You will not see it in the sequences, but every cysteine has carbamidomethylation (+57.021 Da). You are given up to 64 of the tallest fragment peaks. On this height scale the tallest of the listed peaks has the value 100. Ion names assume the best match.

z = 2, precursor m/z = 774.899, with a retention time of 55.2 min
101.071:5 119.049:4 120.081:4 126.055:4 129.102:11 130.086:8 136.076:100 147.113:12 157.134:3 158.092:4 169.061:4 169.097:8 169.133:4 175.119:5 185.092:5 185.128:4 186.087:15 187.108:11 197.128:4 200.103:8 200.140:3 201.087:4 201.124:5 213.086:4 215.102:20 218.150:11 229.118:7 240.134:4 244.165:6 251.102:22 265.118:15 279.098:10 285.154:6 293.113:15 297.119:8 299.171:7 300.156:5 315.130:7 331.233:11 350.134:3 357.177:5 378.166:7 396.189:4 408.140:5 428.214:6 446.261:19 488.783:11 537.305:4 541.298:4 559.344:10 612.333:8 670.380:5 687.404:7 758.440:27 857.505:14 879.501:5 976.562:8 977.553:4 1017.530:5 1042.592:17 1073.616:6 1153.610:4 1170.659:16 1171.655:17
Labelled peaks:
147.113 → y1 +K
218.150 → y2 +A
331.233 → y3 +L
446.261 → y4 +D
559.344 → y5 +I
687.404 → y6 +Q
758.440 → y7 +A
857.505 → y8 +V
1042.592 → y10 +GQ
215.102 → b2 +VD
378.166 → b3 +Y
129.102 → y1-H2O
130.086 → y1-NH3
200.140 → y2-H2O
201.124 → y2-NH3
670.380 → y6-NH3
1153.610 → y11-H2O
187.108 → a2
157.134 → int. LA-CO
158.092 → int. GQ-CO
185.128 → int. LA
186.087 → int. GQ
200.103 → int. AQ
229.118 → int. ID
251.102 → int. DY-CO
265.118 → int. YE-CO
279.098 → int. DY
285.154 → int. GQV
293.113 → int. YE
297.119 → int. EGQ-H2O
299.171 → int. QVA
300.156 → int. DLA
315.130 → int. EGQ
350.134 → int. YEG
357.177 → int. QID
408.140 → int. DYE
428.214 → int. AQID
101.071 → imm(Q)
136.076 → imm(Y)
ID: VDYEGQVAQIDLAK
How sure: secure, 99%
Not ruled out: -
Modifications: none; Theoretical neutral mass: 1547.7831 Da; Bonds covered: 11 of 13; Source protein: NAD(P)-binding domain-containing protein (PHATR_18769, B5Y5M0); Position in protein: 168-181; Organism: Phaeodactylum tricornutum; Neutral mass: 1547.783 Da

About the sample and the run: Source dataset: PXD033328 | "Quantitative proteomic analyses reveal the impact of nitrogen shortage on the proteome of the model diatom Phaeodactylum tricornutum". The sample was sourced from Phaeodactylum tricornutum. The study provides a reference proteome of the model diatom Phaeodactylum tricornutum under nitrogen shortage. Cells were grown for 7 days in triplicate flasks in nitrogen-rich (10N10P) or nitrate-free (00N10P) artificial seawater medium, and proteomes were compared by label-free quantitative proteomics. Sample details: strain: Pt1 CCMP2561; material: cells; time: 7 days. Proteins were proteolysed with trypsin. MS/MS on Q Exactive HF, fragmentation by HCD.